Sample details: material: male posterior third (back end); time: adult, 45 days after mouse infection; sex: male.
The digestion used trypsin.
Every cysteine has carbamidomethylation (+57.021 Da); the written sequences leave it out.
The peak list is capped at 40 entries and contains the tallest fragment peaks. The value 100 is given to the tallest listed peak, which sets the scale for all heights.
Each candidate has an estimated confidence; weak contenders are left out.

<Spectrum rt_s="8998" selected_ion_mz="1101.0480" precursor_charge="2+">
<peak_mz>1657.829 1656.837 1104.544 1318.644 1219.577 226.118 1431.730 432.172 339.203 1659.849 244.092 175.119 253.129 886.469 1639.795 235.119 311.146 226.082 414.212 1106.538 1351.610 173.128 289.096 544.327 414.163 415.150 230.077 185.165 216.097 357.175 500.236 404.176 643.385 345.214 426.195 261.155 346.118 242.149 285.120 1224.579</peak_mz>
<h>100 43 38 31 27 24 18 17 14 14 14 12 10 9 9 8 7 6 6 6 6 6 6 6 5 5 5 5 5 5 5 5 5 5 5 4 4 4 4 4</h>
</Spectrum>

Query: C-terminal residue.
It is arginine (R).

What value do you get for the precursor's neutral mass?
2200.081 Da, obtained as 2 × (m/z − 1.00728).

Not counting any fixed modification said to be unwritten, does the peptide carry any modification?
Modifications to report: none.

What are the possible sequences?
  STNELPQIVDSMNEVQQLR (very strong)

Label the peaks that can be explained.
175.119 y1+, 216.097 internal TN, 226.082 internal NE-H2O, 226.118 internal PQ, 242.149 internal QI, 244.092 internal NE, 285.120 b3-H2O+, 339.203 internal LPQ, 357.175 internal NEL, 404.176 a4+, 414.163 b4-H2O+, 415.150 b4-NH3+, 432.172 b4+, 544.327 y4+, 643.385 y5+, 886.469 y7+, 1104.544 y9+, 1219.577 y10+, 1318.644 y11+, 1431.730 y12+, 1656.837 y14+

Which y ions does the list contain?
y1, y4, y5, y7, y9, y10, y11, y12 and y14.

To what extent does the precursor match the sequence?
By calculation the m/z is 1101.0470, which means an error of +0.9 ppm.

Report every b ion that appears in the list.
b4.

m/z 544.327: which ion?
m/z 544.327, ion y4+, the last 4 residues (QQLR), charge 1+.